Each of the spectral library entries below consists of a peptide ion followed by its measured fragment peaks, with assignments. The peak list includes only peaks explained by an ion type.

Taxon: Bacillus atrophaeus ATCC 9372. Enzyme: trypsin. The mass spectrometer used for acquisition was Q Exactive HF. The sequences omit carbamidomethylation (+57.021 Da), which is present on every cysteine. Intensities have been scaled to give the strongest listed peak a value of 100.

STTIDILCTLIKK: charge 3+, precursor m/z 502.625
129.10 36 <y1-18>
130.09 14 <y1-17>
133.04 21 <immonium C(cam)>
147.11 20 <y1>
161.09 53 <a2>
171.08 16 <b2-18>
187.14 100 <internal TI-28>
189.09 33 <b2>
201.12 34 <internal ID-28>
215.14 27 <internal TI>
229.12 23 <internal ID>
272.12 17 <b3-18>
275.21 29 <y2>
330.17 38 <internal TID>
375.17 14 <internal LCT>
388.29 18 <y3>
438.27 13 <y7^2>
488.25 12 <internal ILCT>
552.33 27 <y9^2>
602.42 31 <y5>
608.87 20 <y10^2>
659.40 19 <y11^2>
762.45 68 <y6>
875.53 46 <y7>
988.62 17 <y8>
1103.65 58 <y9>
Probability: 0.99

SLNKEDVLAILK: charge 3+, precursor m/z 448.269
129.10 34 <y1-18>
130.09 14 <y1-17>
147.11 29 <y1>
157.13 11 <internal LA-28>
173.13 100 <a2>
185.13 18 <internal LA>
201.12 12 <b2>
242.19 7 <y2-18>
243.14 13 <internal NK>
260.20 40 <y2>
279.20 5 <y5^2>
298.21 12 <internal LAI>
372.19 6 <internal NKE>
373.28 12 <y3>
399.22 4 <internal DVLA>
444.32 51 <y4>
472.24 4 <internal KEDV>
487.21 13 <internal NKED>
514.82 5 <y9^2>
554.30 4 <b5-18>
557.40 31 <y5>
563.33 7 <y10-17^2>
571.84 11 <y10^2>
656.47 5 <y6>
687.33 39 <b6>
758.40 4 <a7>
771.51 12 <y7>
786.40 19 <b7>
900.53 14 <y8>
Probability: 0.99

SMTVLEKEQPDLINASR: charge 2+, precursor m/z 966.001
320.13 34 <b3>
401.18 46 <b4-18>
419.20 26 <b4>
673.40 30 <y6>
885.48 100 <y8>
918.47 20 <b8>
919.47 20 <b8 isotope>
957.50 25 <prec-17^2>
996.51 19 <y9-17>
1013.53 47 <y9>
1142.56 80 <y10>
1258.59 22 <b11>
1270.66 40 <y11>
1399.71 48 <y12>
1512.79 39 <y13>
Probability: 0.99

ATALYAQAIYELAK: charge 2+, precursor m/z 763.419
129.10 10 <y1-18>
130.09 6 <y1-17>
136.08 28 <immonium Y>
145.10 8 <a2>
147.11 10 <y1>
155.08 29 <b2-18>
157.13 11 <internal AL-28>
173.09 12 <b2>
185.13 8 <internal AL>
218.15 9 <y2>
226.12 100 <b3-18>
244.13 29 <b3>
249.16 7 <internal LY-28>
271.14 6 <internal AQA>
277.15 7 <internal LY>
286.18 7 <internal TAL>
329.22 18 <a4>
331.23 12 <y3>
348.19 11 <internal ALY>
357.21 16 <b4>
406.20 8 <internal IYE>
434.20 8 <internal YAQA>
460.28 13 <y4>
477.23 8 <internal AIYE>
502.26 11 <b5-18>
573.30 6 <b6-18>
623.34 27 <y5>
736.42 14 <y6>
807.46 27 <y7>
918.49 13 <y8-17>
935.52 23 <y8>
1006.55 57 <y9>
1169.62 51 <y10>
1282.71 9 <y11>
Probability: 0.99